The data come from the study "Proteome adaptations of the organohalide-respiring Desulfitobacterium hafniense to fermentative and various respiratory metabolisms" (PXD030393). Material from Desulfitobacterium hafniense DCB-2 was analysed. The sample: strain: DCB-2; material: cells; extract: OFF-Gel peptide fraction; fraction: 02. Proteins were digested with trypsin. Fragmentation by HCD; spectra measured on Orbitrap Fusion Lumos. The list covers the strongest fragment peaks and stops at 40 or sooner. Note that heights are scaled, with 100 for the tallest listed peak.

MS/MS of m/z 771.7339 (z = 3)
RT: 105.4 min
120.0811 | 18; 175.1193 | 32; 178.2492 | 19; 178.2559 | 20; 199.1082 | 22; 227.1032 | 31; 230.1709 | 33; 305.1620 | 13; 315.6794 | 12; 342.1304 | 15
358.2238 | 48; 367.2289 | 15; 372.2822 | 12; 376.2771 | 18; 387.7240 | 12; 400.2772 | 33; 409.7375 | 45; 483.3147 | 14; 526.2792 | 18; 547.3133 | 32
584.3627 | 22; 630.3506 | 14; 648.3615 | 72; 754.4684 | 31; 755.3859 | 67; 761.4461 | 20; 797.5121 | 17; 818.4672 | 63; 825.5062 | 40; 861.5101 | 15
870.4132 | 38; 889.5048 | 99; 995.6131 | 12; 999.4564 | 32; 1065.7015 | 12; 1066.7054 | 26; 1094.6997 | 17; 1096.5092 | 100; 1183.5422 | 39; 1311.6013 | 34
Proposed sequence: [TMT6plex]-GLM[Oxidation]TIGALGASPEDTQGFFR (very strong, 99%)
Modifications: a TMT 6/10/11-plex tag on the N-terminus and oxidation on M3
Theoretical neutral mass: 2312.1674 Da
Error: +5.4 ppm
Matched intensity: 79%
Cleavages seen: 14 of 19
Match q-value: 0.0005
Observed mass: 2312.180 Da
Peptide ends: one end was not made by the enzyme
Order taken from the database: G1-L2, G9-A10, T15-Q16, G17-F19
Peak annotations: 120.0811 is F immonium, 175.1193 is y1, 199.1082 is internal PE-CO, 227.1032 is internal PE, 230.1709 is tag ion, 305.1620 is y2-NH3, 342.1304 is internal PED, 372.2822 is a2, 400.2772 is b2, 483.3147 is b3-CH4SO, 526.2792 is y4, 547.3133 is b3, 584.3627 is b4-CH4SO, 630.3506 is b4-H2O, 648.3615 is b4, 754.4684 is b6-CH4SO, 755.3859 is y6, 761.4461 is b5, 818.4672 is b6, 825.5062 is b7-CH4SO, 861.5101 is a7, 870.4132 is y7, 889.5048 is b7, 995.6131 is b9-CH4SO, 999.4564 is y8, 1096.5092 is y9, 1183.5422 is y10, 1311.6013 is y12